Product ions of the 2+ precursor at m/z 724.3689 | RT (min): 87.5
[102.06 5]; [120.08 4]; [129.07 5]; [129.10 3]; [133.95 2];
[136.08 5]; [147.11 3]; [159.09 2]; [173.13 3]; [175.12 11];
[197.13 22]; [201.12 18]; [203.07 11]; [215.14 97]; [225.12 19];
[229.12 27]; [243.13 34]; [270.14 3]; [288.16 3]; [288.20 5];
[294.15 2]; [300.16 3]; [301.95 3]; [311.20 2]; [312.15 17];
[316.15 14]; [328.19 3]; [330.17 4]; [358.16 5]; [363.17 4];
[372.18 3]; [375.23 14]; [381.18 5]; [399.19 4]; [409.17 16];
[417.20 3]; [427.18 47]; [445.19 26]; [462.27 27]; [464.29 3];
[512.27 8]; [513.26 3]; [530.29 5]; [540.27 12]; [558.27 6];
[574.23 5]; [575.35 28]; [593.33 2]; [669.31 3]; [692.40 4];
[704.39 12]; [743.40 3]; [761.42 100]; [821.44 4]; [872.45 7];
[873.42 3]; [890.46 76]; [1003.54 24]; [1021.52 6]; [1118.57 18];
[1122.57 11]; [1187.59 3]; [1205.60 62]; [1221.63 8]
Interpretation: EISDLEGELSSIR (99%)
Modified residues: none; Calculated mass: 1446.7202 Da; Error: +2.1 ppm; Explained intensity: 84%; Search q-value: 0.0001; Precursor neutral mass: 1446.723 Da; Residues whose order the peaks leave open: E1-I2
Ions assigned:
[102.06 5] = a1; [120.08 4] = unassigned; [129.07 5] = unassigned; [129.10 3] = unassigned; [133.95 2] = unassigned;
[136.08 5] = unassigned; [147.11 3] = unassigned; [159.09 2] = unassigned; [173.13 3] = internal-IS-CO; [175.12 11] = y1;
[197.13 22] = unassigned; [201.12 18] = internal-IS; [203.07 11] = internal-SD; [215.14 97] = a2; [225.12 19] = b2-H2O;
[229.12 27] = internal-DL; [243.13 34] = b2; [270.14 3] = internal-LSS-H2O; [288.16 3] = internal-LSS; [288.20 5] = y2;
[294.15 2] = unassigned; [300.16 3] = internal-LEG; [301.95 3] = unassigned; [311.20 2] = unassigned; [312.15 17] = b3-H2O;
[316.15 14] = internal-ISD; [328.19 3] = unassigned; [330.17 4] = b3; [358.16 5] = internal-DLE; [363.17 4] = unassigned;
[372.18 3] = unassigned; [375.23 14] = y3; [381.18 5] = unassigned; [399.19 4] = unassigned; [409.17 16] = unassigned;
[417.20 3] = a4; [427.18 47] = b4-H2O; [445.19 26] = b4; [462.27 27] = y4; [464.29 3] = unassigned;
[512.27 8] = unassigned; [513.26 3] = unassigned; [530.29 5] = a5; [540.27 12] = b5-H2O; [558.27 6] = b5;
[574.23 5] = unassigned; [575.35 28] = y5; [593.33 2] = unassigned; [669.31 3] = b6-H2O; [692.40 4] = unassigned;
[704.39 12] = y6; [743.40 3] = y7-H2O; [761.42 100] = y7; [821.44 4] = unassigned; [872.45 7] = y8-H2O;
[873.42 3] = unassigned; [890.46 76] = y8; [1003.54 24] = y9; [1021.52 6] = unassigned; [1118.57 18] = y10;
[1122.57 11] = unassigned; [1187.59 3] = y11-H2O; [1205.60 62] = y11; [1221.63 8] = unassigned

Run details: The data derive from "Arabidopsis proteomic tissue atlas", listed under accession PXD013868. organism=Arabidopsis thaliana. Experimental condition: strain: Columbia-0; genotype: wild type. Enzyme: trypsin. Mass spectrometer: Q Exactive HF. Fragmentation method: HCD.